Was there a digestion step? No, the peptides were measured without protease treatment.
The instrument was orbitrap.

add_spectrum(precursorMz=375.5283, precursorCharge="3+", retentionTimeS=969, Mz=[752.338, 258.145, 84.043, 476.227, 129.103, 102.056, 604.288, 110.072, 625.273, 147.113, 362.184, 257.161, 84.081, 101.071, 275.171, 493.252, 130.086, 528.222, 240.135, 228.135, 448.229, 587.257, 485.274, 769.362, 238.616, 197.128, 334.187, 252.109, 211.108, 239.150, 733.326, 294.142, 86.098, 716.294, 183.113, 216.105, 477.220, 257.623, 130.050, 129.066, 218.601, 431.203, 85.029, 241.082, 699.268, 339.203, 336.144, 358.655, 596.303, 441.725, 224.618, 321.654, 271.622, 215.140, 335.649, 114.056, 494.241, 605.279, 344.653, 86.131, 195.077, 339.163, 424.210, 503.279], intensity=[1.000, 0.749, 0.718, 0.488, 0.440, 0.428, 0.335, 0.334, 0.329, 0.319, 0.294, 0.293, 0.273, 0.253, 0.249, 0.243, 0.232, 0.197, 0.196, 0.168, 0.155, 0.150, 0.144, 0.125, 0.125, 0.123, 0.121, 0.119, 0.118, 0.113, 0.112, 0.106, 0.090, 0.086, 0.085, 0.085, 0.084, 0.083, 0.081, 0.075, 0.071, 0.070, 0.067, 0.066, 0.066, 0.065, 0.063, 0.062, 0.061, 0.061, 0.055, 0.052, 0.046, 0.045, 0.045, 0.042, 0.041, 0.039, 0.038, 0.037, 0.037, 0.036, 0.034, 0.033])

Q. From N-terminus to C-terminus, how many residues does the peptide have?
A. Its length is 9 residues.

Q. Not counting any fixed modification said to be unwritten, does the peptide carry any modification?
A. No reportable modification.

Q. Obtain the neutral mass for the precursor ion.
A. 1123.563 Da, i.e. (m/z − 1.00728) × 3.

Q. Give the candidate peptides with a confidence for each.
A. ELHNQEVQK (99%)

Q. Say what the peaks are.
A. imm(K-NH3) = 84.08, imm(L/I) = 86.10, imm(Q) = 101.07, a1 = 102.06, imm(H) = 110.07, y1-H2O = 129.10, y1-NH3 = 130.09, y1 = 147.11, a2 = 215.14, b4-H2O^2+ = 238.62, y2-H2O = 257.16, y2-NH3 = 258.15, y2 = 275.17, b3-H2O = 362.18, y7^2+ = 441.73, b4-H2O = 476.23, y4-H2O = 485.27, int. LHNQ = 493.25, b4 = 494.24, y4 = 503.28, b5-H2O = 604.29, b6-H2O = 733.33

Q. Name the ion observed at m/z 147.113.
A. The peak at m/z 147.113 comes from y1, that is, the last residue (K), charge 1+.

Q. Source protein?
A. Non-POU domain-containing octamer-binding protein (NONO, Q15233), residues 328 to 336.

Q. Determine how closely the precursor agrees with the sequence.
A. Since the calculated m/z is 375.5280, the error works out to +0.8 ppm.

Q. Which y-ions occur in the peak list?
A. y1, y2, y4 and y7.